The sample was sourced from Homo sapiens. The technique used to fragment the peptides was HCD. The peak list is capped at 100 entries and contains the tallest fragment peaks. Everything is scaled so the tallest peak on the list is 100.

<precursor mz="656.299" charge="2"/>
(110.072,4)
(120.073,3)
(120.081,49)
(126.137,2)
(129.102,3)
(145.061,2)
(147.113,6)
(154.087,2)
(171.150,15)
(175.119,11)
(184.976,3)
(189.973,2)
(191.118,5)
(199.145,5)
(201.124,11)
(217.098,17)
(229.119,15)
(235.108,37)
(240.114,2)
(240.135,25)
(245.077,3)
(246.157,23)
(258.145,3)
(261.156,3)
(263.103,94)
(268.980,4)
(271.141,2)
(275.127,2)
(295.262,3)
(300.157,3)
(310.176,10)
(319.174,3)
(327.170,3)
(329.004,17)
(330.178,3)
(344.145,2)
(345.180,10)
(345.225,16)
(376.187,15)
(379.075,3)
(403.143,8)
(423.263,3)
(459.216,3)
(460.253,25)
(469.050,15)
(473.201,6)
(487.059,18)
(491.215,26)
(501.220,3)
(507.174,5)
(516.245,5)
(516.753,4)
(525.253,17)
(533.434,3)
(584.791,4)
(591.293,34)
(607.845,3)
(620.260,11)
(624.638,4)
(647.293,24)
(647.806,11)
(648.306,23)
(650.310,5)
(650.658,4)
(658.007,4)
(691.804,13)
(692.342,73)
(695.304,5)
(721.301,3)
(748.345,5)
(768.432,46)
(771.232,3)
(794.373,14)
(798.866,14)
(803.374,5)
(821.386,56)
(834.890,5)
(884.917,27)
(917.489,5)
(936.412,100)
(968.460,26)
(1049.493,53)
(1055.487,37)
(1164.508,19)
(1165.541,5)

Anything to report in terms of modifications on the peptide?
No modification to report.

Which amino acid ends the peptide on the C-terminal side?
R, that is, arginine.

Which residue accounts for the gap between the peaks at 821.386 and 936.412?
Gap: 115.026 | Match: aspartate (D) | Residue mass: 115.027

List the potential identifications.
* FDLDETMDVAR	0.99

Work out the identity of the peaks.
120.081 = immonium F; 175.119 = y1; 201.124 = int. DL-28; 229.119 = int. DL; 235.108 = a2; 245.077 = int. DE; 246.157 = y2; 263.103 = b2; 344.145 = int. DLD; 345.225 = y3; 376.187 = b3; 460.253 = y4; 473.201 = b4-18; 491.215 = b4; 516.245 = y9-18^2; 525.253 = y9^2; 591.293 = y5; 620.260 = b5; 647.293 = parent-18^2; 692.342 = y6; 721.301 = b6; 803.374 = y7-18; 821.386 = y7; 936.412 = y8; 1049.493 = y9; 1164.508 = y10

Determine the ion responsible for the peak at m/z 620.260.
m/z 620.260 is due to b5, that is, the first 5 residues (FDLDE), charge 1+.

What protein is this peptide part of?
Signal transducer and activator of transcription 5A (STAT5A, P42229), residues 752 to 762.

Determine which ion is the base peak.
m/z 936.412 represents y8, namely the last 8 residues (DETMDVAR), charge 1+.